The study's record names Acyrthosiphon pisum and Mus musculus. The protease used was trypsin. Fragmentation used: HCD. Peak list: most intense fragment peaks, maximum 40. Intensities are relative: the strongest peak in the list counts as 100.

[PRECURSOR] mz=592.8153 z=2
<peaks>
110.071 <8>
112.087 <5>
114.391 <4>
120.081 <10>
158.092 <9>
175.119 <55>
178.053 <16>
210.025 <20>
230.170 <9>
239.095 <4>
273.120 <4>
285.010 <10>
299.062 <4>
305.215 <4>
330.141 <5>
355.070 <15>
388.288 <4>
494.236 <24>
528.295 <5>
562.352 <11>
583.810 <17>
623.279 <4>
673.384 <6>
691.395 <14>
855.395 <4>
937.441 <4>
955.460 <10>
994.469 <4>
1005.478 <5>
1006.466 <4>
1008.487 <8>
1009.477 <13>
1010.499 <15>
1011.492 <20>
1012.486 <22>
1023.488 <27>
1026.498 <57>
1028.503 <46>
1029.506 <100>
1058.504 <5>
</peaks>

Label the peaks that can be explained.
y1 +R	175.119
y4 +FGD	494.236
y5 +E	623.279
y6 2+ +K[TMTpro]	528.295
b2 +EK[TMTpro]	562.352
b3 +E	691.395
y1-NH3	158.092
y2-NH3	273.120
y3-NH3	330.141
b3-H2O	673.384
prec-H2O 2+	583.810
imm. R-NH3	112.087
imm. F	120.081
cleaved tag	305.215

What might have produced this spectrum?
1) EK[TMTpro]EFGDR (high)

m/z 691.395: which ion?
For m/z 691.395, the assignment is b3: the first 3 residues (EKE), charge 1+.

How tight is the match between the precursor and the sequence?
That is an error of +0.2 ppm, since the calculated m/z is 592.8152.

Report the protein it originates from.
Peroxiredoxin-like 2A (Prxl2a, Q9CYH2, Mus musculus), residues 189 to 195.

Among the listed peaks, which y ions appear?
y1, y4, y5 and y6.